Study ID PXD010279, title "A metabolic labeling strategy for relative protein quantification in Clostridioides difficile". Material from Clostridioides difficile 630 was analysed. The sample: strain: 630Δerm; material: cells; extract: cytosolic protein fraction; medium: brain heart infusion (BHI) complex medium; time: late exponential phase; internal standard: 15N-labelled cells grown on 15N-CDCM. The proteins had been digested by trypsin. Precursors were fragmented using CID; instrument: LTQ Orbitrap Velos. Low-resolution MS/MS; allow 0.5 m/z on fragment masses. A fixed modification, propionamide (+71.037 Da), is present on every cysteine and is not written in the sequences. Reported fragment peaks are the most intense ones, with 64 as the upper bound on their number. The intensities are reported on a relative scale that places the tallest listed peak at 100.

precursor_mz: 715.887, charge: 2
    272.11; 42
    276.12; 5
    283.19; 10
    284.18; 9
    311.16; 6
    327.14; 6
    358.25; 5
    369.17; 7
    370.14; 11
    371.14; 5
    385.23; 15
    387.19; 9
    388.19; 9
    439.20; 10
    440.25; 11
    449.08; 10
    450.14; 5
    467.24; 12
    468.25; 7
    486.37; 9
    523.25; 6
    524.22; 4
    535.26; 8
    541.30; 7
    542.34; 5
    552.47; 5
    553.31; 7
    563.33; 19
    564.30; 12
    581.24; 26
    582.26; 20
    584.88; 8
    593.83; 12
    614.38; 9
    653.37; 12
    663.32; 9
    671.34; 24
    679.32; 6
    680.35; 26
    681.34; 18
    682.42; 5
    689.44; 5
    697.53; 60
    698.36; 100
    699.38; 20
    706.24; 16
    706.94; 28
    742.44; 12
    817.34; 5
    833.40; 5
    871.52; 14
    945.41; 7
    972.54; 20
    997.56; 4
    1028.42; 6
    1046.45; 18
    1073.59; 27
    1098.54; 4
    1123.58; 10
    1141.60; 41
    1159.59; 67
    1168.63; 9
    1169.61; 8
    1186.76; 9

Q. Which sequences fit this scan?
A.
  MLLTTEQQTIPR (99%)

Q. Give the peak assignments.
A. 272.11 (y2 +PR), 385.23 (y3 +I), 486.37 (y4 +T), 614.38 (y5 +Q), 742.44 (y6 +Q), 871.52 (y7 +E), 972.54 (y8 +T), 1073.59 (y9 +T), 1186.76 (y10 +L), 593.83 (y10++), 358.25 (b3 +MLL), 689.44 (b6 +TTE), 817.34 (b7 +Q), 945.41 (b8 +Q), 1046.45 (b9 +T), 1159.59 (b10 +I), 1168.63 (y10-H2O), 584.88 (y10-H2O++), 671.34 (b6-H2O), 1028.42 (b9-H2O), 1141.60 (b10-H2O), 706.94 (precursor-H2O++)